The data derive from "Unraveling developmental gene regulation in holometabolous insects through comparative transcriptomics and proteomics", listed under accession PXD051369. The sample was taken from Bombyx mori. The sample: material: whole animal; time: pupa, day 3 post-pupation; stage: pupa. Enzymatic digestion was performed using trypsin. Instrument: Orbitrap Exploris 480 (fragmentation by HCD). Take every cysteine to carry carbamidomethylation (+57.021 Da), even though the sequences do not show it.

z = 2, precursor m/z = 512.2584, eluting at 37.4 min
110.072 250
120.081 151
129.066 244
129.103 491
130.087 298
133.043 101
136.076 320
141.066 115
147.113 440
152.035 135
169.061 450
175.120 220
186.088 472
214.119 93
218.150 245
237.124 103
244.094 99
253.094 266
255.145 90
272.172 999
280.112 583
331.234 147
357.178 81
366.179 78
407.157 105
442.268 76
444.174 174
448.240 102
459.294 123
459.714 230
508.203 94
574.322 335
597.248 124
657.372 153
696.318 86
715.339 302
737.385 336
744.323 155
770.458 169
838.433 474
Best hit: GQTYDQLAK
Probability correct: 99%
Chemical formula: C44H70N12O16; Theoretical neutral mass: 1022.5033 Da; Precursor mass error: -1.0 ppm; Backbone bonds with an ion: 7 of 8; Source protein: Carboxypeptidase Q (101744086, A0A8R2ALN5); Organism: Bombyx mori
Ions assigned: 129.103 y1-H2O, 130.087 y1-NH3, 136.076 Y immonium, 147.113 y1, 169.061 b2-NH3, 186.088 b2, 218.150 y2, 331.234 y3, 357.178 internal-DQL, 407.157 internal-YDQ, 442.268 y4-NH3, 459.294 y4, 508.203 internal-QTYD, 574.322 y5, 737.385 y6, 838.433 y7